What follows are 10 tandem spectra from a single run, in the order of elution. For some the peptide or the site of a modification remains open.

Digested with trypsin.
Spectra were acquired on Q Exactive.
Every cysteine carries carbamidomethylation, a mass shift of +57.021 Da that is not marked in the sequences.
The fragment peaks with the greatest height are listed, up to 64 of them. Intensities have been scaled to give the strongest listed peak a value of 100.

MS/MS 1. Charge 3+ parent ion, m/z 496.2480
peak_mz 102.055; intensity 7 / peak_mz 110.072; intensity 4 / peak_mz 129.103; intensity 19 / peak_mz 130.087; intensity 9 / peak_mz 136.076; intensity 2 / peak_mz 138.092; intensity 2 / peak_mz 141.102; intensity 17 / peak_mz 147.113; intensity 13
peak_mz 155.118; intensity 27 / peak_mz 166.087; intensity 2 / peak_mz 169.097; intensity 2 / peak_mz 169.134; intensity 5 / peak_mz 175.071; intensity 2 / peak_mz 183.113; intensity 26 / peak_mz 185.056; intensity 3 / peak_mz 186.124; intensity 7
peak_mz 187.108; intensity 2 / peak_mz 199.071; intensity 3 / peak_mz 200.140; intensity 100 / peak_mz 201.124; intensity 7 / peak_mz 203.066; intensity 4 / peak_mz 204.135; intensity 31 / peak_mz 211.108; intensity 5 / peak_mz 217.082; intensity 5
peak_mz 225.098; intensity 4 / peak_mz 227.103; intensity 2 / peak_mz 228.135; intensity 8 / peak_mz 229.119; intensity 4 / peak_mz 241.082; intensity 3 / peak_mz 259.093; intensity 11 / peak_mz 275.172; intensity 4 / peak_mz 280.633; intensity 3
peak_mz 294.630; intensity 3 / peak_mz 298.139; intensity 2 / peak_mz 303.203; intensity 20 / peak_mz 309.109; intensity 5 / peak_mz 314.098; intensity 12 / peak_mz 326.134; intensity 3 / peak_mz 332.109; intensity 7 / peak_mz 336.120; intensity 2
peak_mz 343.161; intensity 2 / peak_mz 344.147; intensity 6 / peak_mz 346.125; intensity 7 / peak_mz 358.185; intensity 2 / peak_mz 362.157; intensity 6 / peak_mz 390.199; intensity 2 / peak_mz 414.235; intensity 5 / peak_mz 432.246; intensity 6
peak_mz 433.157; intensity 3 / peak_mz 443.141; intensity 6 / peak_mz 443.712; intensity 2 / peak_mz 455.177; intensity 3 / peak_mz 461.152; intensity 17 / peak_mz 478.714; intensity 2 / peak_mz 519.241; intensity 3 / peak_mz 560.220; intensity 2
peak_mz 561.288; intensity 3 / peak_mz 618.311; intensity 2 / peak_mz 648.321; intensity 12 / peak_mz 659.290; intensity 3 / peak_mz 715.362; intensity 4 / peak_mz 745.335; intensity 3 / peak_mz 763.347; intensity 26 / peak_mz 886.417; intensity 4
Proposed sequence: SHHPEALPVEDGAK - 0.90
Peak identities:
peak_mz 102.055; intensity 7; label immonium E / peak_mz 110.072; intensity 4; label immonium H / peak_mz 129.103; intensity 19; label y1-H2O / peak_mz 130.087; intensity 9; label y1-NH3 / peak_mz 136.076; intensity 2; label unknown / peak_mz 138.092; intensity 2; label y3 2+ / peak_mz 141.102; intensity 17; label unknown / peak_mz 147.113; intensity 13; label y1
peak_mz 155.118; intensity 27; label unknown / peak_mz 166.087; intensity 2; label unknown / peak_mz 169.097; intensity 2; label unknown / peak_mz 169.134; intensity 5; label unknown / peak_mz 175.071; intensity 2; label unknown / peak_mz 183.113; intensity 26; label unknown / peak_mz 185.056; intensity 3; label unknown / peak_mz 186.124; intensity 7; label unknown
peak_mz 187.108; intensity 2; label unknown / peak_mz 199.071; intensity 3; label unknown / peak_mz 200.140; intensity 100; label y2-H2O / peak_mz 201.124; intensity 7; label y2-NH3 / peak_mz 203.066; intensity 4; label unknown / peak_mz 204.135; intensity 31; label unknown / peak_mz 211.108; intensity 5; label unknown / peak_mz 217.082; intensity 5; label unknown
peak_mz 225.098; intensity 4; label b2 / peak_mz 227.103; intensity 2; label unknown / peak_mz 228.135; intensity 8; label unknown / peak_mz 229.119; intensity 4; label unknown / peak_mz 241.082; intensity 3; label unknown / peak_mz 259.093; intensity 11; label unknown / peak_mz 275.172; intensity 4; label y3 / peak_mz 280.633; intensity 3; label unknown
peak_mz 294.630; intensity 3; label b5 2+ / peak_mz 298.139; intensity 2; label unknown / peak_mz 303.203; intensity 20; label unknown / peak_mz 309.109; intensity 5; label unknown / peak_mz 314.098; intensity 12; label unknown / peak_mz 326.134; intensity 3; label unknown / peak_mz 332.109; intensity 7; label unknown / peak_mz 336.120; intensity 2; label unknown
peak_mz 343.161; intensity 2; label unknown / peak_mz 344.147; intensity 6; label b3-H2O / peak_mz 346.125; intensity 7; label unknown / peak_mz 358.185; intensity 2; label y7 2+ / peak_mz 362.157; intensity 6; label b3 / peak_mz 390.199; intensity 2; label y4 / peak_mz 414.235; intensity 5; label unknown / peak_mz 432.246; intensity 6; label unknown
peak_mz 433.157; intensity 3; label unknown / peak_mz 443.141; intensity 6; label unknown / peak_mz 443.712; intensity 2; label unknown / peak_mz 455.177; intensity 3; label unknown / peak_mz 461.152; intensity 17; label unknown / peak_mz 478.714; intensity 2; label unknown / peak_mz 519.241; intensity 3; label y5 / peak_mz 560.220; intensity 2; label unknown
peak_mz 561.288; intensity 3; label unknown / peak_mz 618.311; intensity 2; label y6 / peak_mz 648.321; intensity 12; label unknown / peak_mz 659.290; intensity 3; label b6 / peak_mz 715.362; intensity 4; label y7 / peak_mz 745.335; intensity 3; label unknown / peak_mz 763.347; intensity 26; label unknown / peak_mz 886.417; intensity 4; label unknown
Probably mixed in: NIDSEEVGK, charge 2, m/z 495.74; its peaks: 204.14 = y2, 228.14 = b2, 303.20 = y3, 343.16 = b3, 432.25 = y4, 561.29 = y5, 648.32 = y6, 763.35 = y7

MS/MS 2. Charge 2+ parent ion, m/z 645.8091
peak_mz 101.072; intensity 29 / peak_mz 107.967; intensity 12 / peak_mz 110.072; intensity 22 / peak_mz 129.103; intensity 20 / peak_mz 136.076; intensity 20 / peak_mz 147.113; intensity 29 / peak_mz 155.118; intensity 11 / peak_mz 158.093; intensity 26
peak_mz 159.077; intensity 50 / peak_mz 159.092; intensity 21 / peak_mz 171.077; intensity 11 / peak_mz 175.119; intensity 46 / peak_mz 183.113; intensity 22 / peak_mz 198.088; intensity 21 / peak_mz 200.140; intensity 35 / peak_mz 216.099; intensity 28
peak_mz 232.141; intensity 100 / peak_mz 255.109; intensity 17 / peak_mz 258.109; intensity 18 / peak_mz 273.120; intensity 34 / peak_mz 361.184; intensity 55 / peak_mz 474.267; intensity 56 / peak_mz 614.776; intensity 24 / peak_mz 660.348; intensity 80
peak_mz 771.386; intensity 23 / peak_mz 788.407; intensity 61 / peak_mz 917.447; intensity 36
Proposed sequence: TGNTEQWIEGR - 0.99
Peak identities:
peak_mz 101.072; intensity 29; label immonium Q / peak_mz 107.967; intensity 12; label unknown / peak_mz 110.072; intensity 22; label unknown / peak_mz 129.103; intensity 20; label unknown / peak_mz 136.076; intensity 20; label unknown / peak_mz 147.113; intensity 29; label unknown / peak_mz 155.118; intensity 11; label unknown / peak_mz 158.093; intensity 26; label y1-NH3
peak_mz 159.077; intensity 50; label b2 / peak_mz 159.092; intensity 21; label immonium W / peak_mz 171.077; intensity 11; label unknown / peak_mz 175.119; intensity 46; label y1 / peak_mz 183.113; intensity 22; label unknown / peak_mz 198.088; intensity 21; label int. NT-H2O / peak_mz 200.140; intensity 35; label unknown / peak_mz 216.099; intensity 28; label int. NT
peak_mz 232.141; intensity 100; label y2 / peak_mz 255.109; intensity 17; label b3-H2O / peak_mz 258.109; intensity 18; label int. EQ / peak_mz 273.120; intensity 34; label b3 / peak_mz 361.184; intensity 55; label y3 / peak_mz 474.267; intensity 56; label y4 / peak_mz 614.776; intensity 24; label unknown / peak_mz 660.348; intensity 80; label y5
peak_mz 771.386; intensity 23; label y6-NH3 / peak_mz 788.407; intensity 61; label y6 / peak_mz 917.447; intensity 36; label y7

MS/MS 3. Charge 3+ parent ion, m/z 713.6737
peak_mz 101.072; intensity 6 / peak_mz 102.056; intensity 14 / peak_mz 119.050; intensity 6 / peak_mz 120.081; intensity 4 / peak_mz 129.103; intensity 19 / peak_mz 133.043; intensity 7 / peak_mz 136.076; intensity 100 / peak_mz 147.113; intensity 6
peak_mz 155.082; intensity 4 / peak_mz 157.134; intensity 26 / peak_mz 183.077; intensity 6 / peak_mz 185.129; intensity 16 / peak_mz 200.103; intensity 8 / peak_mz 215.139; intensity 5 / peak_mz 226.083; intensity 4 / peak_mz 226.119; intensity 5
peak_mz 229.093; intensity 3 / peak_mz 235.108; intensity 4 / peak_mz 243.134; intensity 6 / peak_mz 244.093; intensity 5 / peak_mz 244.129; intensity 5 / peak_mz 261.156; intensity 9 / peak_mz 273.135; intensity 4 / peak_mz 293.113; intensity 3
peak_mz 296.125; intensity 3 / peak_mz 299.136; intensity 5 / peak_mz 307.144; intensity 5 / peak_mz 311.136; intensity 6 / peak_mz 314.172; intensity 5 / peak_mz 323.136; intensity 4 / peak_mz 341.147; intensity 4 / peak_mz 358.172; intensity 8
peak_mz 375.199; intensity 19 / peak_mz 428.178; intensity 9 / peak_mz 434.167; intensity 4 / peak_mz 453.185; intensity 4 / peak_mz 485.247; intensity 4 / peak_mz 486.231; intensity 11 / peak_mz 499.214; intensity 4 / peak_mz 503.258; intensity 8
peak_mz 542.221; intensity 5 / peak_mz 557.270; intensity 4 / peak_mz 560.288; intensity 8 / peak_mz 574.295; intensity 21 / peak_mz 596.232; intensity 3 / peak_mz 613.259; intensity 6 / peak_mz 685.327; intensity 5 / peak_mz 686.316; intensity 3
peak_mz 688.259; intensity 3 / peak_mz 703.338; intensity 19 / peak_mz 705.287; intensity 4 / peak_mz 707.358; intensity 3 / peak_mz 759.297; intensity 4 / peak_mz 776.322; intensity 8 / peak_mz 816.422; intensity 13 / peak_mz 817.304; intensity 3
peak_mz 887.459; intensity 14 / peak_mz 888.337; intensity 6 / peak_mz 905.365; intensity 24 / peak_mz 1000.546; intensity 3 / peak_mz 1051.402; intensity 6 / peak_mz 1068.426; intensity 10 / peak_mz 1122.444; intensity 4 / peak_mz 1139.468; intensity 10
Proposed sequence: APSNENYEYAIAIEAQNNK - 0.99
Peak identities:
peak_mz 101.072; intensity 6; label immonium Q / peak_mz 102.056; intensity 14; label immonium E / peak_mz 119.050; intensity 6; label unknown / peak_mz 120.081; intensity 4; label unknown / peak_mz 129.103; intensity 19; label y1-H2O / peak_mz 133.043; intensity 7; label unknown / peak_mz 136.076; intensity 100; label immonium Y / peak_mz 147.113; intensity 6; label y1
peak_mz 155.082; intensity 4; label unknown / peak_mz 157.134; intensity 26; label int. AI-CO / peak_mz 183.077; intensity 6; label unknown / peak_mz 185.129; intensity 16; label int. AI / peak_mz 200.103; intensity 8; label int. AQ / peak_mz 215.139; intensity 5; label int. IE-CO / peak_mz 226.083; intensity 4; label int. NE-H2O / peak_mz 226.119; intensity 5; label unknown
peak_mz 229.093; intensity 3; label int. NN / peak_mz 235.108; intensity 4; label int. YA / peak_mz 243.134; intensity 6; label int. IE / peak_mz 244.093; intensity 5; label int. NE / peak_mz 244.129; intensity 5; label y2-NH3 / peak_mz 261.156; intensity 9; label y2 / peak_mz 273.135; intensity 4; label unknown / peak_mz 293.113; intensity 3; label int. YE
peak_mz 296.125; intensity 3; label unknown / peak_mz 299.136; intensity 5; label int. PSN / peak_mz 307.144; intensity 5; label unknown / peak_mz 311.136; intensity 6; label unknown / peak_mz 314.172; intensity 5; label int. AIE / peak_mz 323.136; intensity 4; label unknown / peak_mz 341.147; intensity 4; label unknown / peak_mz 358.172; intensity 8; label y3-NH3
peak_mz 375.199; intensity 19; label y3 / peak_mz 428.178; intensity 9; label int. PSNE / peak_mz 434.167; intensity 4; label unknown / peak_mz 453.185; intensity 4; label unknown / peak_mz 485.247; intensity 4; label y4-H2O / peak_mz 486.231; intensity 11; label y4-NH3 / peak_mz 499.214; intensity 4; label b5 / peak_mz 503.258; intensity 8; label y4
peak_mz 542.221; intensity 5; label int. PSNEN / peak_mz 557.270; intensity 4; label y5-NH3 / peak_mz 560.288; intensity 8; label unknown / peak_mz 574.295; intensity 21; label y5 / peak_mz 596.232; intensity 3; label b6-NH3 / peak_mz 613.259; intensity 6; label b6 / peak_mz 685.327; intensity 5; label y6-H2O / peak_mz 686.316; intensity 3; label y6-NH3
peak_mz 688.259; intensity 3; label unknown / peak_mz 703.338; intensity 19; label y6 / peak_mz 705.287; intensity 4; label int. PSNENY / peak_mz 707.358; intensity 3; label unknown / peak_mz 759.297; intensity 4; label b7-NH3 / peak_mz 776.322; intensity 8; label b7 / peak_mz 816.422; intensity 13; label y7 / peak_mz 817.304; intensity 3; label unknown
peak_mz 887.459; intensity 14; label y8 / peak_mz 888.337; intensity 6; label b8-NH3 / peak_mz 905.365; intensity 24; label b8 / peak_mz 1000.546; intensity 3; label y9 / peak_mz 1051.402; intensity 6; label b9-NH3 / peak_mz 1068.426; intensity 10; label b9 / peak_mz 1122.444; intensity 4; label b10-NH3 / peak_mz 1139.468; intensity 10; label b10

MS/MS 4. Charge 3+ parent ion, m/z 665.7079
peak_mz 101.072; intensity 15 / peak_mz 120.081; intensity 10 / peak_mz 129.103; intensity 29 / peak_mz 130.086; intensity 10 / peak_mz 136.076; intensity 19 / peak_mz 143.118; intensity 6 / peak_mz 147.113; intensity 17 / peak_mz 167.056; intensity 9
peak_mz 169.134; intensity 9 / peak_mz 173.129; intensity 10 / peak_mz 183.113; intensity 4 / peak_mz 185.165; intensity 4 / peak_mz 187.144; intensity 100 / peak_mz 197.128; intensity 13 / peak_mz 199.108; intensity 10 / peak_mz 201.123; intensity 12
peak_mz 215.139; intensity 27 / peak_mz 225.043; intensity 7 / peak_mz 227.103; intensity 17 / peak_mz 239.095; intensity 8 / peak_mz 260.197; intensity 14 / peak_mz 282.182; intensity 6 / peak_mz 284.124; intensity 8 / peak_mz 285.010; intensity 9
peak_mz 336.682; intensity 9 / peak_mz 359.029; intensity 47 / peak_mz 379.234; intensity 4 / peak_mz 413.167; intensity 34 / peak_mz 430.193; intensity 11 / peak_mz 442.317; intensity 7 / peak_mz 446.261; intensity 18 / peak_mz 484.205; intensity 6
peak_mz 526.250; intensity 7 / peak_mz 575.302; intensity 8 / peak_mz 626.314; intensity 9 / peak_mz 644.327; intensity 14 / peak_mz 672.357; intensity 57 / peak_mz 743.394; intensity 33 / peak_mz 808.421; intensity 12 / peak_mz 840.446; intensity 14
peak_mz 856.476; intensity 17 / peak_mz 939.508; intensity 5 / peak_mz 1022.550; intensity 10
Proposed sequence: TIDDKAPVVTVIAPEGELK - 0.99
Peak identities:
peak_mz 101.072; intensity 15; label unknown / peak_mz 120.081; intensity 10; label unknown / peak_mz 129.103; intensity 29; label y1-H2O / peak_mz 130.086; intensity 10; label y1-NH3 / peak_mz 136.076; intensity 19; label unknown / peak_mz 143.118; intensity 6; label unknown / peak_mz 147.113; intensity 17; label y1 / peak_mz 167.056; intensity 9; label unknown
peak_mz 169.134; intensity 9; label unknown / peak_mz 173.129; intensity 10; label int. VT-CO / peak_mz 183.113; intensity 4; label int. VT-H2O / peak_mz 185.165; intensity 4; label unknown / peak_mz 187.144; intensity 100; label a2 / peak_mz 197.128; intensity 13; label b2-H2O / peak_mz 199.108; intensity 10; label int. PE-CO / peak_mz 201.123; intensity 12; label int. VT
peak_mz 215.139; intensity 27; label b2 / peak_mz 225.043; intensity 7; label unknown / peak_mz 227.103; intensity 17; label int. PE / peak_mz 239.095; intensity 8; label unknown / peak_mz 260.197; intensity 14; label y2 / peak_mz 282.182; intensity 6; label int. IAP / peak_mz 284.124; intensity 8; label int. PEG / peak_mz 285.010; intensity 9; label unknown
peak_mz 336.682; intensity 9; label y6 2+ / peak_mz 359.029; intensity 47; label unknown / peak_mz 379.234; intensity 4; label unknown / peak_mz 413.167; intensity 34; label int. PEGE / peak_mz 430.193; intensity 11; label int. DDKA / peak_mz 442.317; intensity 7; label unknown / peak_mz 446.261; intensity 18; label y4 / peak_mz 484.205; intensity 6; label unknown
peak_mz 526.250; intensity 7; label int. PEGEL / peak_mz 575.302; intensity 8; label y5 / peak_mz 626.314; intensity 9; label b6-H2O / peak_mz 644.327; intensity 14; label b6 / peak_mz 672.357; intensity 57; label y6 / peak_mz 743.394; intensity 33; label y7 / peak_mz 808.421; intensity 12; label unknown / peak_mz 840.446; intensity 14; label b8
peak_mz 856.476; intensity 17; label y8 / peak_mz 939.508; intensity 5; label b9 / peak_mz 1022.550; intensity 10; label b10-H2O

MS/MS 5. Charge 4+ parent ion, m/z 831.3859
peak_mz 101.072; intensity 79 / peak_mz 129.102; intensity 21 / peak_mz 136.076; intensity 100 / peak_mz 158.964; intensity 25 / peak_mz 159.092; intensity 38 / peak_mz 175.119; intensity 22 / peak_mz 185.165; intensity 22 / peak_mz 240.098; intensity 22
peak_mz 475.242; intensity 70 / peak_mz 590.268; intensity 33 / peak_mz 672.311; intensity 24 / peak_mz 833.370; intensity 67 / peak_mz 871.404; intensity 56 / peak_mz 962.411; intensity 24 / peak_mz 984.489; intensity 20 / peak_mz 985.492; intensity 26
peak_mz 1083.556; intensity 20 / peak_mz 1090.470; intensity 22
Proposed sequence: YQSHGVAQIVSNGSQLSQGYQQEGWDWNR - 0.90
Peak identities:
peak_mz 101.072; intensity 79; label immonium Q / peak_mz 129.102; intensity 21; label unknown / peak_mz 136.076; intensity 100; label immonium Y / peak_mz 158.964; intensity 25; label unknown / peak_mz 159.092; intensity 38; label immonium W / peak_mz 175.119; intensity 22; label y1 / peak_mz 185.165; intensity 22; label unknown / peak_mz 240.098; intensity 22; label unknown
peak_mz 475.242; intensity 70; label y3 / peak_mz 590.268; intensity 33; label y4 / peak_mz 672.311; intensity 24; label b6 / peak_mz 833.370; intensity 67; label y6 / peak_mz 871.404; intensity 56; label b8 / peak_mz 962.411; intensity 24; label y7 / peak_mz 984.489; intensity 20; label b9 / peak_mz 985.492; intensity 26; label unknown
peak_mz 1083.556; intensity 20; label b10 / peak_mz 1090.470; intensity 22; label y8

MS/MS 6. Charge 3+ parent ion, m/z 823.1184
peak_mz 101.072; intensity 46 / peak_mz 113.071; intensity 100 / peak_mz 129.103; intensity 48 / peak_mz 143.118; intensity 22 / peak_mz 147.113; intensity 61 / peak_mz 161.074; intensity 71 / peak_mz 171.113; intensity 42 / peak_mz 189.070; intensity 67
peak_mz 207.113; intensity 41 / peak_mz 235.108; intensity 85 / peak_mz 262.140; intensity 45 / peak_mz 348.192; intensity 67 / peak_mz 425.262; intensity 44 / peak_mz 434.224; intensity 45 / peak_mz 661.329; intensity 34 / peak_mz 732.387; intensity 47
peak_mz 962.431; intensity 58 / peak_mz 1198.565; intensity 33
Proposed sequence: GMLGATIAQRPDQIGIIGIQTADK - 0.60; else another sequence or form - 0.40
Peak identities:
peak_mz 101.072; intensity 46; label immonium Q / peak_mz 113.071; intensity 100; label unknown / peak_mz 129.103; intensity 48; label y1-H2O / peak_mz 143.118; intensity 22; label unknown / peak_mz 147.113; intensity 61; label y1 / peak_mz 161.074; intensity 71; label a2 / peak_mz 171.113; intensity 42; label unknown / peak_mz 189.070; intensity 67; label b2
peak_mz 207.113; intensity 41; label unknown / peak_mz 235.108; intensity 85; label unknown / peak_mz 262.140; intensity 45; label y2 / peak_mz 348.192; intensity 67; label unknown / peak_mz 425.262; intensity 44; label unknown / peak_mz 434.224; intensity 45; label y4 / peak_mz 661.329; intensity 34; label unknown / peak_mz 732.387; intensity 47; label y7
peak_mz 962.431; intensity 58; label unknown / peak_mz 1198.565; intensity 33; label unknown

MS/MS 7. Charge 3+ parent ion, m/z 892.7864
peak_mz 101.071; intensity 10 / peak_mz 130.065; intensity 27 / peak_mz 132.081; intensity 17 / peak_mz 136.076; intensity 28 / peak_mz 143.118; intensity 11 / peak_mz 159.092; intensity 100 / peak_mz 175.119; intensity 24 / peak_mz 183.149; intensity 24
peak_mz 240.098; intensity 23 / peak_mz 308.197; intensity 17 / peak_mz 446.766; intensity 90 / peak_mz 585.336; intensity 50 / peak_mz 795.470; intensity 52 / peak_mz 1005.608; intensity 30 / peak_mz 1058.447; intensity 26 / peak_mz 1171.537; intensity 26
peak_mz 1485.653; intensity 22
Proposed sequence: ETRPNSDNSGIEQGWLPPLPAIER - 0.90
Peak identities:
peak_mz 101.071; intensity 10; label immonium Q / peak_mz 130.065; intensity 27; label unknown / peak_mz 132.081; intensity 17; label unknown / peak_mz 136.076; intensity 28; label unknown / peak_mz 143.118; intensity 11; label unknown / peak_mz 159.092; intensity 100; label immonium W / peak_mz 175.119; intensity 24; label y1 / peak_mz 183.149; intensity 24; label unknown
peak_mz 240.098; intensity 23; label unknown / peak_mz 308.197; intensity 17; label int. LPP / peak_mz 446.766; intensity 90; label y8 2+ / peak_mz 585.336; intensity 50; label y5 / peak_mz 795.470; intensity 52; label y7 / peak_mz 1005.608; intensity 30; label y9 / peak_mz 1058.447; intensity 26; label b10 / peak_mz 1171.537; intensity 26; label b11
peak_mz 1485.653; intensity 22; label b14

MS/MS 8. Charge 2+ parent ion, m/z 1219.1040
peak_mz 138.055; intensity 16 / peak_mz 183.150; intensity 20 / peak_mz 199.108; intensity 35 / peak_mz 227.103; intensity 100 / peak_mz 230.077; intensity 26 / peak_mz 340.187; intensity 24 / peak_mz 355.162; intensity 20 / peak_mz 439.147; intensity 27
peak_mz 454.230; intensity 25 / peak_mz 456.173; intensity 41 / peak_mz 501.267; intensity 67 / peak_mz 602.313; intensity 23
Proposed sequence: DNPEINEPILVESWQATPEQK - 0.60; else another sequence or form - 0.40
Peak identities:
peak_mz 138.055; intensity 16; label unknown / peak_mz 183.150; intensity 20; label unknown / peak_mz 199.108; intensity 35; label int. TP / peak_mz 227.103; intensity 100; label int. PE / peak_mz 230.077; intensity 26; label b2 / peak_mz 340.187; intensity 24; label int. PEI / peak_mz 355.162; intensity 20; label int. PEQ / peak_mz 439.147; intensity 27; label b4-NH3
peak_mz 454.230; intensity 25; label int. NPEI / peak_mz 456.173; intensity 41; label b4 / peak_mz 501.267; intensity 67; label y4 / peak_mz 602.313; intensity 23; label y5

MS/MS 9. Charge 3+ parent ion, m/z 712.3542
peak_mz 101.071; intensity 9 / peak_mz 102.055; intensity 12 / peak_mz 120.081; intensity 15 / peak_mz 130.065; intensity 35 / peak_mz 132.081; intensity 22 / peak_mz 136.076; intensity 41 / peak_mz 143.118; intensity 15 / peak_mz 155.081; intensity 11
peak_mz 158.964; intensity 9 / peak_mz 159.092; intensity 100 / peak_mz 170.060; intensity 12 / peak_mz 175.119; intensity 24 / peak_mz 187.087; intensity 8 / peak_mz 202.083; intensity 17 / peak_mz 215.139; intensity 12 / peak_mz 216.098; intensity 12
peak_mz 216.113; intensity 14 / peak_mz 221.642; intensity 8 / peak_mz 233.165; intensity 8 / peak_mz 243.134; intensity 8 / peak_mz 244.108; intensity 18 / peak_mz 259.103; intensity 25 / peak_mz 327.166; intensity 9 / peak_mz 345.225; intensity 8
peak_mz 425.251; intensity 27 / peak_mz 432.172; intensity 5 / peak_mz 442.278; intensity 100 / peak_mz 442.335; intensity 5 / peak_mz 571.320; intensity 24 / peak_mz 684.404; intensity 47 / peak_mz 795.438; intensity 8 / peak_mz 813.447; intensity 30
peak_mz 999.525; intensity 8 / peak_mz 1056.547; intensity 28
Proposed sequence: SNGITNTDYLGWEIEPGIR - 0.99
Peak identities:
peak_mz 101.071; intensity 9; label unknown / peak_mz 102.055; intensity 12; label immonium E / peak_mz 120.081; intensity 15; label unknown / peak_mz 130.065; intensity 35; label unknown / peak_mz 132.081; intensity 22; label unknown / peak_mz 136.076; intensity 41; label immonium Y / peak_mz 143.118; intensity 15; label unknown / peak_mz 155.081; intensity 11; label int. PG
peak_mz 158.964; intensity 9; label unknown / peak_mz 159.092; intensity 100; label immonium W / peak_mz 170.060; intensity 12; label unknown / peak_mz 175.119; intensity 24; label y1 / peak_mz 187.087; intensity 8; label unknown / peak_mz 202.083; intensity 17; label b2 / peak_mz 215.139; intensity 12; label int. IT / peak_mz 216.098; intensity 12; label int. TN
peak_mz 216.113; intensity 14; label int. GW-CO / peak_mz 221.642; intensity 8; label y4 2+ / peak_mz 233.165; intensity 8; label unknown / peak_mz 243.134; intensity 8; label int. EI / peak_mz 244.108; intensity 18; label int. GW / peak_mz 259.103; intensity 25; label b3 / peak_mz 327.166; intensity 9; label unknown / peak_mz 345.225; intensity 8; label y3
peak_mz 425.251; intensity 27; label y4-NH3 / peak_mz 432.172; intensity 5; label int. TNTD / peak_mz 442.278; intensity 100; label y4 / peak_mz 442.335; intensity 5; label unknown / peak_mz 571.320; intensity 24; label y5 / peak_mz 684.404; intensity 47; label y6 / peak_mz 795.438; intensity 8; label y7-H2O / peak_mz 813.447; intensity 30; label y7
peak_mz 999.525; intensity 8; label y8 / peak_mz 1056.547; intensity 28; label y9

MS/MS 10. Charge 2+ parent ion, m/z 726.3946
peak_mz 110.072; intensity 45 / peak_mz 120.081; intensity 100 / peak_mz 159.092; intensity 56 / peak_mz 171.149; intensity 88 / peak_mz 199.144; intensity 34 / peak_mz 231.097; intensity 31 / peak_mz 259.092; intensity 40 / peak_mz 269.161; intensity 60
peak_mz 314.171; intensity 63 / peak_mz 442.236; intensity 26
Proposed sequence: VVDAINEILSEHI - 0.90
Peak identities:
peak_mz 110.072; intensity 45; label immonium H / peak_mz 120.081; intensity 100; label unknown / peak_mz 159.092; intensity 56; label unknown / peak_mz 171.149; intensity 88; label a2 / peak_mz 199.144; intensity 34; label b2 / peak_mz 231.097; intensity 31; label unknown / peak_mz 259.092; intensity 40; label unknown / peak_mz 269.161; intensity 60; label y2
peak_mz 314.171; intensity 63; label b3 / peak_mz 442.236; intensity 26; label unknown